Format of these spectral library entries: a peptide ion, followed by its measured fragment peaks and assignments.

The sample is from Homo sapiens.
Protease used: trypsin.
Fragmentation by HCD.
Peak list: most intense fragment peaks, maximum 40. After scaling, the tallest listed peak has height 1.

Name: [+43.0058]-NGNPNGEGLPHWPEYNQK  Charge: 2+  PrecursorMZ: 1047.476
129.102|0.172 y1-H2O
147.113|0.122 y1
158.056|0.128 b1
175.119|0.095
212.103|0.178 internal-NP
215.077|0.101 b2
235.119|0.161 internal-PH
258.146|0.110 y2-NH3
267.072|0.125
269.089|0.086
269.126|0.092 internal-GNP
275.172|0.083 y2
286.116|0.083
312.093|0.119 b3-NH3
329.120|0.142 b3
389.214|0.157 y3
398.167|0.180 internal-PNGE
438.163|0.094
446.289|0.113
455.189|0.109 internal-PNGEG
464.301|0.090
540.281|0.114
551.247|0.081
552.281|0.161 y4
568.271|0.136 internal-PNGEGL
613.351|0.123
631.364|0.119
761.350|0.107 y6-NH3
778.372|1.000 y6
874.906|0.124 y15-NH3 2+
883.419|0.316 y15 2+
964.452|0.302 y7
988.464|0.136
1025.969|0.104
1198.563|0.651 y9
1319.683|0.180
1368.668|0.144 y11
1462.754|0.081
1554.732|0.097 y13
1765.833|0.111 y15
Probability correct: 0.99